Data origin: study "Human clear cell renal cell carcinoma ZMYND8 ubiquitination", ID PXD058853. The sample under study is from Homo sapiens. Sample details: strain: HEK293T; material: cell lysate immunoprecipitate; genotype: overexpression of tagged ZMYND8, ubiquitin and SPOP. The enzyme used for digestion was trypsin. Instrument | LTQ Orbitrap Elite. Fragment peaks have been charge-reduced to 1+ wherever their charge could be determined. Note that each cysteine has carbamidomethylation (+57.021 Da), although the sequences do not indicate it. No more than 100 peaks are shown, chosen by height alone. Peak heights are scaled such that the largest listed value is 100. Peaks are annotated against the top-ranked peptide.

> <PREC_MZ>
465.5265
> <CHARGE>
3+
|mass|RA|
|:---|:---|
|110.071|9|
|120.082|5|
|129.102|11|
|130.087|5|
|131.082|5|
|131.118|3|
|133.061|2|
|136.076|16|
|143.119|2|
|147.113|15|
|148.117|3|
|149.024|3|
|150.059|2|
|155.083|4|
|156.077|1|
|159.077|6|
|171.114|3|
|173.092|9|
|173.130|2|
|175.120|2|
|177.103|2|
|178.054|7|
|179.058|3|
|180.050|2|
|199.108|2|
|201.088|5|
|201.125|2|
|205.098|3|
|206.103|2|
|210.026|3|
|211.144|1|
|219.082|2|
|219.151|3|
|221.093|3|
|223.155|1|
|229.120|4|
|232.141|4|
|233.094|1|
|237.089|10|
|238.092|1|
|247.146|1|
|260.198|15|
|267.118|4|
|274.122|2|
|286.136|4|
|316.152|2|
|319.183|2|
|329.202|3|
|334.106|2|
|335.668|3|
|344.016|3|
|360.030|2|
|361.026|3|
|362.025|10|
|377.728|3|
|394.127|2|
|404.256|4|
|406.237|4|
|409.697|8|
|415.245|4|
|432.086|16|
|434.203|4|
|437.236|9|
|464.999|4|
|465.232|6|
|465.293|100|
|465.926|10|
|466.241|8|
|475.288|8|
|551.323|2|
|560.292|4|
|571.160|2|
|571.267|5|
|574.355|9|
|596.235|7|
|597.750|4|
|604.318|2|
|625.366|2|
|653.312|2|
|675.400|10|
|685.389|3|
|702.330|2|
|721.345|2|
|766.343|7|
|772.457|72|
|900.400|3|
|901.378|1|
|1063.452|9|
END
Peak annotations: 110.071 immonium H; 136.076 immonium Y; 173.092 a2; 175.120 y1; 201.088 b2; 232.141 y2; 286.136 y5(2+); 335.668 y6(2+); 434.203 y4; 571.267 y5; 597.750 y10(2+); 653.312 y6-NH3; 1063.452 y9
Best match: AEMYDDVHSDGR 99%
Formula: C56H83N17O23S
Monoisotopic mass: 1393.5568 Da
Cleavages seen: 7 of 11
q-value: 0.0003
Species: Homo sapiens